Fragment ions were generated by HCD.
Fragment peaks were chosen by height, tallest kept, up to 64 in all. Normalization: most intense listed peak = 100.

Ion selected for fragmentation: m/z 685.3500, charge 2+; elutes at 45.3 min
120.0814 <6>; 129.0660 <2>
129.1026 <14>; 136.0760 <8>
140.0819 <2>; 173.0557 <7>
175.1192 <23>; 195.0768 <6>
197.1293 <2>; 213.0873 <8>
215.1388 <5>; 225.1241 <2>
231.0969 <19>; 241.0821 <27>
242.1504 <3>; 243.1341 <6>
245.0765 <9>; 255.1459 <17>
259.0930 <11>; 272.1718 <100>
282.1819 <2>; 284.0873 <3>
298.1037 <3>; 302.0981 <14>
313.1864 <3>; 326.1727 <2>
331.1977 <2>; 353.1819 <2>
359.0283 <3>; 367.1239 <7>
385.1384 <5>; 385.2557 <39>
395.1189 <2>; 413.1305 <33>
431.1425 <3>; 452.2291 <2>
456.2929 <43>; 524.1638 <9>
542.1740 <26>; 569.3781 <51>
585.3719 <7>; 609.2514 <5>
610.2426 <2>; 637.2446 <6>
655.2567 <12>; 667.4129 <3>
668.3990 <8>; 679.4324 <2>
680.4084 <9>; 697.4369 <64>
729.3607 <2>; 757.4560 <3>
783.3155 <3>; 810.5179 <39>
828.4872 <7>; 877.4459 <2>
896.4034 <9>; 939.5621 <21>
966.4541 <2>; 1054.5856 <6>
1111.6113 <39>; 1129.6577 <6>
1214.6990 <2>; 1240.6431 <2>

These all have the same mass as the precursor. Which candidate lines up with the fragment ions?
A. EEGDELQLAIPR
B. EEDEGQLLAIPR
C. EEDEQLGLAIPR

A - EEGDELQLAIPR.

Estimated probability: 99%
Fragment matches:
175.12  y1
272.17  y2
385.26  y3
456.29  y4
569.38  y5
697.44  y6
810.52  y7
939.56  y8
1054.59  y9
1111.61  y10
1240.64  y11
259.09  b2
431.14  b4
255.15  y2-NH3
680.41  y6-NH3
241.08  b2-H2O
298.10  b3-H2O
413.13  b4-H2O
542.17  b5-H2O
655.26  b6-H2O
783.32  b7-H2O
896.40  b8-H2O
231.10  a2
173.06  GD internal
215.14  EL-CO internal
225.12  EL-H2O internal
242.15  LQ internal
243.13  EL internal
245.08  DE internal
282.18  AIP internal
284.09  EGD-H2O internal
302.10  EGD internal
313.19  QLA internal